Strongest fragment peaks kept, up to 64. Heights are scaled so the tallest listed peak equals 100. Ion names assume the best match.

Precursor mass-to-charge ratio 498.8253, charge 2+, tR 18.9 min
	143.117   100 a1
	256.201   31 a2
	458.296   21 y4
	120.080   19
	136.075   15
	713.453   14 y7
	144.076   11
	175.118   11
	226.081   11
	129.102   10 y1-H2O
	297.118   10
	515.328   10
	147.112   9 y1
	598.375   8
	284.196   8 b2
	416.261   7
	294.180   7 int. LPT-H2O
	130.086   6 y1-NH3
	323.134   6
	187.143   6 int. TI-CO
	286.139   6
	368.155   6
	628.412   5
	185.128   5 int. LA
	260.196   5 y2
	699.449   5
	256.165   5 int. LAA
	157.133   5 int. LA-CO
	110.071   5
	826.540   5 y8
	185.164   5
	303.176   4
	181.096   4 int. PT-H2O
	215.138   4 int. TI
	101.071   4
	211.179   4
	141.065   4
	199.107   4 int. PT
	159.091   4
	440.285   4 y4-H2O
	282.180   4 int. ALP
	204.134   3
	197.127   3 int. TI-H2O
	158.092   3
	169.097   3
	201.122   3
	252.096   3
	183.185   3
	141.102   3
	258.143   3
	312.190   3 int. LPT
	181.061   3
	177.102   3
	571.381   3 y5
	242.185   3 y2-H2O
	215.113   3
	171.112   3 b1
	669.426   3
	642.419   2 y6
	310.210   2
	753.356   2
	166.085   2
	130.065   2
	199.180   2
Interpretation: (cam)-ILAALPTIK [85%]
Mods: carbamidomethylation on the N-terminus | Elemental formula: C47H85N11O12 | Mass error: -1.9 ppm | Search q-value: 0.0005 | Stretches of unproven order: P6-T7

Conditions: The peptides result from digestion with trypsin. Mass spectrometer: Q Exactive HF. Fragmentation method: HCD.